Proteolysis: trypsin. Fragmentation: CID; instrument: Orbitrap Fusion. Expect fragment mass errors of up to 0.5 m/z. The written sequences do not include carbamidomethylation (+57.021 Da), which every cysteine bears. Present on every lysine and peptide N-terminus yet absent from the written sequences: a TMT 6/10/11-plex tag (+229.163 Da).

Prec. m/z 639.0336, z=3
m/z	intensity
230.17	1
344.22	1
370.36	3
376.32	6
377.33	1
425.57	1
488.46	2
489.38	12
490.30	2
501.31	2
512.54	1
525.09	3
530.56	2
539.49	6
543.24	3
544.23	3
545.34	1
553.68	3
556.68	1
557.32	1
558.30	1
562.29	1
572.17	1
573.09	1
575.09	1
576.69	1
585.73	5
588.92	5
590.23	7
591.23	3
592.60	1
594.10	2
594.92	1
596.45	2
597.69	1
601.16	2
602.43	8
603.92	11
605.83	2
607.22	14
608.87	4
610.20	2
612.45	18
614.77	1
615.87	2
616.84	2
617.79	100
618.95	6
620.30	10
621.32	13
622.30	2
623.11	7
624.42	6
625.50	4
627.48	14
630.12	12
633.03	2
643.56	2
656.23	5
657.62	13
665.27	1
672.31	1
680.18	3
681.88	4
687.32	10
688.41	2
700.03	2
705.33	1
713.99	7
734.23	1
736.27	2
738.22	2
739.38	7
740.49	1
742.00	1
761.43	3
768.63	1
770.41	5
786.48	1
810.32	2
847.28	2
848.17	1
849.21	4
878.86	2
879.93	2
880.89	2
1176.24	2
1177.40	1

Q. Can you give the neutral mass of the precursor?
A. Evaluating 3 × (m/z − 1.00728) gives 1914.079 Da.

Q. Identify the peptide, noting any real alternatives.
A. NSSM(ox)ALQQAHLLK (confidence 0.99)

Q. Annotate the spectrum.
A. y4(2+) = 370.36, y1 = 376.32, y1 iso1 = 377.33, y2 = 489.38, b9(2+) = 588.92, y3 = 602.43, y9-NH3(2+) = 617.79, b10(2+) = 657.62, b11(2+) = 713.99, b5 = 736.27, y4 = 739.38, y4 iso1 = 740.49, b12-H2O(2+) = 761.43, b12(2+) = 770.41